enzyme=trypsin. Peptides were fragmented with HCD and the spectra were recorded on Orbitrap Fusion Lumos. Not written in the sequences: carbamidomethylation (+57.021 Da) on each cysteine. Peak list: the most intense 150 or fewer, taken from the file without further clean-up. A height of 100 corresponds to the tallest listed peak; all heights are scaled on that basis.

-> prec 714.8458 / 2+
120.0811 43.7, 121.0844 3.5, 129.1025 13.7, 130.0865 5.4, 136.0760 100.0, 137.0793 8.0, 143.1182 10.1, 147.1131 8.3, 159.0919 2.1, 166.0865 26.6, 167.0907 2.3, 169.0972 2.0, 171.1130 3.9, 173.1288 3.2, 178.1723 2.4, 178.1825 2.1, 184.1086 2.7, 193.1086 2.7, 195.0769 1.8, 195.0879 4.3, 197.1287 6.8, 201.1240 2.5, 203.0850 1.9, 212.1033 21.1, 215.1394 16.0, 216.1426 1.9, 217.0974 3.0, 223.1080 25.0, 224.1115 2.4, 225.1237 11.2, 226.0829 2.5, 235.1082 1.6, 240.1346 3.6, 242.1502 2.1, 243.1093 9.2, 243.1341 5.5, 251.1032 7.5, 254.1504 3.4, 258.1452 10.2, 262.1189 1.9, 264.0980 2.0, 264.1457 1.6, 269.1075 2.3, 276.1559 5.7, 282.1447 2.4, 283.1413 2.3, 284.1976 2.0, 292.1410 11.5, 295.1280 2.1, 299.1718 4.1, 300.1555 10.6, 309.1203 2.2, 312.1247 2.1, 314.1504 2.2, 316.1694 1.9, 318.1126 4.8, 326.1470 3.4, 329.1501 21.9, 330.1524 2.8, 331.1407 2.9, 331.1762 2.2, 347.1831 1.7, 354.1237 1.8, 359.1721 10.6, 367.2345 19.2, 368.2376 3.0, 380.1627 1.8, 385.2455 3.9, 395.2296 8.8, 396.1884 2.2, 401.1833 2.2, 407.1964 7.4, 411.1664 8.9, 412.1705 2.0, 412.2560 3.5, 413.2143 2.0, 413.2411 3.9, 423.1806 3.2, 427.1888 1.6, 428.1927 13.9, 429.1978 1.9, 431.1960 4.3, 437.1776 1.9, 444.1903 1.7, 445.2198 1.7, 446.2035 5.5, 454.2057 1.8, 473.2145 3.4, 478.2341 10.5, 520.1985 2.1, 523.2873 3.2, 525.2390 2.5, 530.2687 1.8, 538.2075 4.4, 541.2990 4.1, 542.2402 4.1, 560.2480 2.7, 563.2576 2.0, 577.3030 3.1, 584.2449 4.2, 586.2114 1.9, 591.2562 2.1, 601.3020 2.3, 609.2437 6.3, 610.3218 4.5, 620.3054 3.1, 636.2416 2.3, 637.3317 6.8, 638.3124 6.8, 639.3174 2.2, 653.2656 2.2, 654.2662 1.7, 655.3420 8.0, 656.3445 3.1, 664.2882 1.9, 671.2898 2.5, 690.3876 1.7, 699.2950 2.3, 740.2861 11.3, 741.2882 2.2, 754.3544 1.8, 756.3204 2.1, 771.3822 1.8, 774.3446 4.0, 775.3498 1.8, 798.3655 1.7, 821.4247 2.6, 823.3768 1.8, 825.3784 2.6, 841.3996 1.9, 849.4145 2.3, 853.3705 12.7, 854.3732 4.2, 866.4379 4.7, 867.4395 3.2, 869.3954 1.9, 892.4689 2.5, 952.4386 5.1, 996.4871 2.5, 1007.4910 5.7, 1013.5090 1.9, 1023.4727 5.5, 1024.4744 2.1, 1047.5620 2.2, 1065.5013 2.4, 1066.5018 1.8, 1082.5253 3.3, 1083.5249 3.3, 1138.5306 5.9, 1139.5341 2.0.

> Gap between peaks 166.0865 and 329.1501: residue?
That is a gap of 163.0636, so it matches tyrosine (Y) (residue mass 163.0633).

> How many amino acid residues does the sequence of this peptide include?
Residues: 12.

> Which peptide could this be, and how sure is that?
ELGIQNPNFSYF
Conf.: 0.99

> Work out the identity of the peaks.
[(166.09, "y1"), (329.15, "y2"), (774.34, "y6"), (243.13, "b2"), (300.16, "b3"), (413.24, "b4"), (541.30, "b5"), (655.34, "b6"), (866.44, "b8"), (1013.51, "b9"), (225.12, "b2-H2O"), (282.14, "b3-H2O"), (395.23, "b4-H2O"), (523.29, "b5-H2O"), (637.33, "b6-H2O"), (638.31, "b6-NH3"), (849.41, "b8-NH3"), (996.49, "b9-NH3"), (1082.53, "b10-H2O"), (215.14, "a2"), (385.25, "a4"), (143.12, "internal LG-CO"), (171.11, "internal LG"), (184.11, "internal NP-CO"), (212.10, "internal NP"), (217.10, "internal FS-H2O"), (223.11, "internal SY-CO"), (235.11, "internal FS"), (242.15, "internal IQ"), (243.11, "internal QN"), (251.10, "internal SY"), (262.12, "internal NF"), (284.20, "internal LGI"), (299.17, "internal GIQ"), (326.15, "internal NPN"), (359.17, "internal PNF"), (412.26, "internal LGIQ"), (413.21, "internal GIQN"), (446.20, "internal PNFS"), (454.21, "internal QNPN"), (473.21, "internal NPNF"), (120.08, "immonium F"), (136.08, "immonium Y"), (121.08, "immonium F isotope"), (137.08, "immonium Y isotope"), (167.09, "y1 isotope"), (216.14, "a2 isotope"), (224.11, "internal SY-CO isotope"), (330.15, "y2 isotope"), (639.32, "b6-NH3 isotope"), (656.34, "b6 isotope"), (775.35, "y6 isotope"), (867.44, "b8 isotope"), (1083.52, "b10-H2O isotope")]

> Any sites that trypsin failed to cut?
Zero.

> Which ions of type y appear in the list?
y1, y2 and y6.

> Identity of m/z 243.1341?
Assignment for m/z 243.1341: b2, i.e. the first 2 residues (EL), charge 1+.

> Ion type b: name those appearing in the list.
b2, b3, b4, b5, b6, b8 and b9.